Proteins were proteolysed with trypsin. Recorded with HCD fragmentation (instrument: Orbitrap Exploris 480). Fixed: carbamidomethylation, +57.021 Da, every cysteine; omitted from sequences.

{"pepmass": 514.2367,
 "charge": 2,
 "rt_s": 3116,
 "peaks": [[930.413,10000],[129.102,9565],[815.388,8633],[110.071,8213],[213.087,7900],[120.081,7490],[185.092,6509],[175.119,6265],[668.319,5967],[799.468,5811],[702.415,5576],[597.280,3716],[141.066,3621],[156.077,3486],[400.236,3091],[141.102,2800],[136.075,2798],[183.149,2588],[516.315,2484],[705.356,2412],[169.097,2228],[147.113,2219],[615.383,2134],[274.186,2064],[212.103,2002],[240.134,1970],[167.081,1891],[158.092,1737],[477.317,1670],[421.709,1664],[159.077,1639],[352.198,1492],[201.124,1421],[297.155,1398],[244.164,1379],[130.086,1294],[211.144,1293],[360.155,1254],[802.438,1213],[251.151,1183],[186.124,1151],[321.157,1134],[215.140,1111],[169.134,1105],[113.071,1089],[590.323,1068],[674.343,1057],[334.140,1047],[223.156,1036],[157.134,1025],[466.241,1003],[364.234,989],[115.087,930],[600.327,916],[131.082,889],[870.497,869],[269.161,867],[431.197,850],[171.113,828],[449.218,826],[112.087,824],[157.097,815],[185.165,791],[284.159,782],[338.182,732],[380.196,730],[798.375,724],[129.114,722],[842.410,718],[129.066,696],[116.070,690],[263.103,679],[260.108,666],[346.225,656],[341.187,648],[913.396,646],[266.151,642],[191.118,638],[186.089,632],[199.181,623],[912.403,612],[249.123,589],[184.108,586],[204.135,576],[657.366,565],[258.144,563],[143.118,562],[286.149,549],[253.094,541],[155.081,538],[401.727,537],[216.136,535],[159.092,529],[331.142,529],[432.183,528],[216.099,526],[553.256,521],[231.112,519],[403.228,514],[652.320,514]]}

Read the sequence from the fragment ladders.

At charge 2+, a precursor m/z of 514.2367 gives a neutral mass of 1026.459 Da.

Take water plus a proton (19.018) as the start and read the y series from the C-terminus:
y1 175.119: +156.101 = R
y2 338.182: +163.063 = Y
y3 466.241: +128.059 = Q
y4 597.280: +131.039 = M
y5 668.319: +71.039 = A
y6 815.388: +147.069 = F
y7 930.413: +115.025 = D
From the last y ion to the intact peptide (MH+): 97.05 = P

b series | from N-terminus | start H+ (1.007):
b2 213.087: +212.080 = a gap, perhaps D + P
b3 360.155: +147.068 = F

Matched peptide: PDFAMQYR. Calculated mass: 1026.459 Da.

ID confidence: 99%
Matched peaks:
- 112.087: immonium R-NH3
- 120.081: immonium F
- 129.114: immonium R
- 136.075: immonium Y
- 158.092: y_1-NH3
- 175.119: y_1
- 185.092: a_2
- 213.087: b_2
- 321.157: y_2-NH3
- 331.142: int(AMQ)
- 334.140: int(DFA)
- 338.182: y_2
- 360.155: b_3
- 449.218: y_3-NH3
- 466.241: y_3
- 597.280: y_4
- 668.319: y_5
- 815.388: y_6
- 912.403: y_7-H2O
- 930.413: y_7
Probable co-eluting peptide: GTAPSVLEVR (2+, m/z 514.79): b_2 159.077, y_2 274.186, y_3 403.228, y_4 516.315, y_5 615.383, y_6 702.415, y_7 799.468